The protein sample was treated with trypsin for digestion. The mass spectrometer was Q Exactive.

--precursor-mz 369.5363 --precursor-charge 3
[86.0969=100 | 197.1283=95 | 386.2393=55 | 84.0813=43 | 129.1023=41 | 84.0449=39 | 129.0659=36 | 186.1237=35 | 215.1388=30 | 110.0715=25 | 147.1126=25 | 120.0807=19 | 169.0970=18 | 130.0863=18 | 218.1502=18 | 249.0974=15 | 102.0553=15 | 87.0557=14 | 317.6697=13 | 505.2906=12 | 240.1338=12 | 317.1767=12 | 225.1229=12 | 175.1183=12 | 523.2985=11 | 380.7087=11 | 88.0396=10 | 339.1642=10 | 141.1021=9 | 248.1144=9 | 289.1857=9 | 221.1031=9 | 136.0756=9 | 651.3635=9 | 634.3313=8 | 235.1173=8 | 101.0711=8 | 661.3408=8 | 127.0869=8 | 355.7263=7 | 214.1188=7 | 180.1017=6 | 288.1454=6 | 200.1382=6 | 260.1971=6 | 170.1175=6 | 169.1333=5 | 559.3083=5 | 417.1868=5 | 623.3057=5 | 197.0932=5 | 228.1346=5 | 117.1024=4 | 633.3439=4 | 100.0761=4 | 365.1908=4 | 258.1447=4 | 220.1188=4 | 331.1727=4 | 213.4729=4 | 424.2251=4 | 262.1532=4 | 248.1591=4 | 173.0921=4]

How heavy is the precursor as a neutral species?
1105.587 Da, obtained as 3 × (m/z − 1.00728).

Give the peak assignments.
147.1126 → y1 +K
218.1502 → y2 +A
289.1857 → y3 +A
386.2393 → y4 +P
523.2985 → y5 +H
262.1532 → y5^2
651.3635 → y6 +Q
129.1023 → y1-H2O
130.0863 → y1-NH3
200.1382 → y2-H2O
634.3313 → y6-NH3
317.6697 → y6-NH3^2
424.2251 → y8-NH3^2
225.1229 → b2-H2O
339.1642 → b3-H2O
102.0553 → a1
215.1388 → a2
240.1338 → int(PAA)
365.1908 → int(VQH)
84.0449 → imm E-H2O
84.0813 → imm K-NH3
86.0969 → imm L/I
87.0557 → imm N
101.0711 → imm Q
110.0715 → imm H

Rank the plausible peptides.
EINVQHPAAK (confidence 0.99)

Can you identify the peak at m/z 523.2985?
m/z 523.2985: y5, the last 5 residues (HPAAK), charge 1+.

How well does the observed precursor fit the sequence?
The error is -0.8 ppm, given a calculated m/z of 369.5366.

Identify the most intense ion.
The m/z 86.0969 peak is imm L/I, meaning the immonium ion of leucine or isoleucine.

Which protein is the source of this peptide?
T-complex protein 1 subunit gamma (DPMN_107594, A0A9D4K767), residues 68 to 77 (other genes whose proteins hold it: 1).